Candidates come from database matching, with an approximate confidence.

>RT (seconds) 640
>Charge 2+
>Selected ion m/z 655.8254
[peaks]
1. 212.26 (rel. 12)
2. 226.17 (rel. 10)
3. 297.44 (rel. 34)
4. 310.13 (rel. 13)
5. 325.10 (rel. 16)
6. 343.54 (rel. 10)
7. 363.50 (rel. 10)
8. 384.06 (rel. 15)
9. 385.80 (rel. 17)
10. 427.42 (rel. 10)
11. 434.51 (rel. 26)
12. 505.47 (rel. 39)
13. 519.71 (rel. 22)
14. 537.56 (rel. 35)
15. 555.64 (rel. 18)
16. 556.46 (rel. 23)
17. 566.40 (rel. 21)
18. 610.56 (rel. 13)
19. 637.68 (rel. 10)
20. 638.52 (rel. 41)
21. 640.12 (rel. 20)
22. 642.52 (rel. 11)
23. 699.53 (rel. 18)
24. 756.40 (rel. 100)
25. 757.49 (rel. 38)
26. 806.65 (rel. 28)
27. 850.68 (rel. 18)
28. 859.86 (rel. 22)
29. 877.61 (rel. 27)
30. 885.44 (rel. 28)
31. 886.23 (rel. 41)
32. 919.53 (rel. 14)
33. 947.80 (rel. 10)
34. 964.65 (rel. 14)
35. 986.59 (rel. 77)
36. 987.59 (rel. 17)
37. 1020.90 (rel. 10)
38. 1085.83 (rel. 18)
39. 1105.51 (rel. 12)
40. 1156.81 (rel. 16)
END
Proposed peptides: {"GPAVTEGGHASTAR": "very high, 99%"}
Mods: none
Mass error: -0.9 ppm
Backbone bonds with an ion: 10 of 13
From protein: Secreted esterase (SLIV_22430, A0ABM5R5E8)
Protein's organism: Streptomyces lividans
Stretches of unproven order: G1-P2, T12-R14
Fragment assignments: y4 at 434.51, y5 at 505.47, y6 at 642.52, y7 at 699.53, y8 at 756.40, y9 at 885.44, y10 at 986.59, y11 at 1085.83, y12 at 1156.81, b3 at 226.17, b6 at 555.64, b9 at 806.65, b10 at 877.61, b11 at 964.65, b6-H2O at 537.56, a4 at 297.44, y8 M+1 at 757.49, y10 M+1 at 987.59

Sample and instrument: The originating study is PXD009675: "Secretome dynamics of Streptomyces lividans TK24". This sample is of Streptomyces lividans TK24 origin. Sample details: strain: TK24; material: culture supernatant (secretome); medium: minimal medium; time: late-log exponential phase; method: in-solution digestion. Enzymatic digestion was performed using trypsin. Peptide fragmentation: CID. MS2 resolution: low (0.5 m/z tolerance).